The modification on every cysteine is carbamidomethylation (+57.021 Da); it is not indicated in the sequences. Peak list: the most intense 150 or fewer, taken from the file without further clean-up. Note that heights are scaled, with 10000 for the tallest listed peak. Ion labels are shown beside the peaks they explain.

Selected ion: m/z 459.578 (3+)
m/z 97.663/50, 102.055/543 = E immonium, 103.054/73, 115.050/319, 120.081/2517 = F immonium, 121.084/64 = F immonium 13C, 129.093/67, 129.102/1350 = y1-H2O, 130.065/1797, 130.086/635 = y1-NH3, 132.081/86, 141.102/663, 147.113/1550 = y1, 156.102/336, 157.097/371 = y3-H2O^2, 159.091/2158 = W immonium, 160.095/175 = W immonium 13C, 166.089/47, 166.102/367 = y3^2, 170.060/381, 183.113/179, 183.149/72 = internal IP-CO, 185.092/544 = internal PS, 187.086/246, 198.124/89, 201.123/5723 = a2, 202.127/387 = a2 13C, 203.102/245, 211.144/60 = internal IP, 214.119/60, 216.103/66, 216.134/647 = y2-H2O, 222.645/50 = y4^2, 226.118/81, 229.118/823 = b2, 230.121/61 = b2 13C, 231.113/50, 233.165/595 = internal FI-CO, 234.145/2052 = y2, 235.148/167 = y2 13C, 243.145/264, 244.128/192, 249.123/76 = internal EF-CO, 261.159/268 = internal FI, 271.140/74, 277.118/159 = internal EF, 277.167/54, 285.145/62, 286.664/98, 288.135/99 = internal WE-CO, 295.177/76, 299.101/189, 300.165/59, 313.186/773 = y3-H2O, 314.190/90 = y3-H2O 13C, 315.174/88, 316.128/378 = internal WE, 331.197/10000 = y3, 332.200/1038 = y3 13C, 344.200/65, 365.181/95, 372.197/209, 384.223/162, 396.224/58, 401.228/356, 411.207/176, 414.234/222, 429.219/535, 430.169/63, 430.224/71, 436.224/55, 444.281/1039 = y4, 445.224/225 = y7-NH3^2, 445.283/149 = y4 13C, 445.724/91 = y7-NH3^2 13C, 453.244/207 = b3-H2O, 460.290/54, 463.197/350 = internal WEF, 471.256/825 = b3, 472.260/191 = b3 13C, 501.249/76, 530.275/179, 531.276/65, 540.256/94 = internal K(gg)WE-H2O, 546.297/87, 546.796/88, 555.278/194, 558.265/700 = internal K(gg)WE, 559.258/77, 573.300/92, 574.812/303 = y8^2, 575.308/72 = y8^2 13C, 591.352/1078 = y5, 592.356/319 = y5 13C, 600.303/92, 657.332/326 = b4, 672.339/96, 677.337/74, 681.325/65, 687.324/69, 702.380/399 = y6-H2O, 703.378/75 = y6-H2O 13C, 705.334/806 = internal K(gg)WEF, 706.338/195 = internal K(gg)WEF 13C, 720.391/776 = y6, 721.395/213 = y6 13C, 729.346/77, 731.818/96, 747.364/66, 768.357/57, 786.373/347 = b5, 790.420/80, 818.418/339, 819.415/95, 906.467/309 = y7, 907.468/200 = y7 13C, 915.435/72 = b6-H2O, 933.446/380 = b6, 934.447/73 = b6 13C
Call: DIK(gg)WEFIPSK
Estimated probability: 99%
Calculated mass: 1375.7136 Da | Bonds covered: 8 of 9 | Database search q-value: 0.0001 | Order taken from the database: D1-I2

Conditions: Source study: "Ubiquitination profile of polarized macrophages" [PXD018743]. This sample is of Mus musculus origin. Conditions of this sample: material: macrophages; treatment: interleukin-4; extract: K-ε-GG ubiquitin remnant peptide enrichment. Enzymatic digestion was performed using trypsin. How were the spectra acquired? On Q Exactive, using HCD.